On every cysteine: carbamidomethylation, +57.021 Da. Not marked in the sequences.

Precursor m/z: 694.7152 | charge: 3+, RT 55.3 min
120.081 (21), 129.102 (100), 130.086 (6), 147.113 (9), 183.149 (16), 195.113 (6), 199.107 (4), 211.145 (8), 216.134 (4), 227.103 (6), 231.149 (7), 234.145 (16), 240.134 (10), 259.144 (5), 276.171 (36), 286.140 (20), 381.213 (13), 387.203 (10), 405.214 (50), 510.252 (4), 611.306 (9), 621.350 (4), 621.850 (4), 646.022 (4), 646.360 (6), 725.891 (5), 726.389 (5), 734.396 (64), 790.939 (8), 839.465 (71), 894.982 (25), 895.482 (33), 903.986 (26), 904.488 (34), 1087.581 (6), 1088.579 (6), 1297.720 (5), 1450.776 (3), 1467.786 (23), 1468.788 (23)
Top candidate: FKEPLPEYVRLVTEFSK
Estimated probability: 0.99
Modified residues: none | Chemical formula: C99H152N22O27 | Calculated mass: 2081.1197 Da | Mass error: +1.9 ppm | Source protein: RNA-binding protein NOB1 (NOB1, Q9ULX3) | Protein positions: 55-71 | Observed mass: 2081.124 Da
Annotation: 147.113 [y1] | 234.145 [y2] | 381.213 [y3] | 510.252 [y4] | 611.306 [y5] | 621.350 [y10^2] | 1467.786 [y12] | 734.396 [y12^2] | 790.939 [y13^2] | 839.465 [y14^2] | 903.986 [y15^2] | 276.171 [b2] | 405.214 [b3] | 129.102 [y1-H2O] | 130.086 [y1-NH3] | 216.134 [y2-H2O] | 894.982 [y15-H2O^2] | 259.144 [b2-NH3] | 387.203 [b3-H2O] | 183.149 [internal-PL-CO] | 199.107 [internal-EP-CO] | 211.145 [internal-PL] | 227.103 [internal-EP] | 120.081 [imm. F] | 621.850 [y10^2 iso1] | 895.482 [y15-H2O^2 iso1] | 904.488 [y15^2 iso1] | 1468.788 [y12 iso1]

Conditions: Origin (species): Homo sapiens. The digest was prepared with trypsin. Fragmentation was carried out by HCD.